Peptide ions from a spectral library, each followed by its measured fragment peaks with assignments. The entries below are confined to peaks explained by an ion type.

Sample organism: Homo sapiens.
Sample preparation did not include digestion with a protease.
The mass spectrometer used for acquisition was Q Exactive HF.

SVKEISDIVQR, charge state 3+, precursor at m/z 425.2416
112.087 | 8 [imm R-NH3]
159.113 | 66 [a2]
175.119 | 37 [y1]
187.107 | 9 [b2]
201.123 | 12 [int(IS)]
285.167 | 8 [y2-H2O]
286.148 | 17 [y2-NH3]
303.177 | 54 [y2]
402.245 | 100 [y3]
444.242 | 16 [b4]
515.328 | 40 [y4]
557.330 | 13 [b5]
630.357 | 22 [y5]
717.387 | 18 [y6]
759.387 | 21 [b7]
Conf.: 99%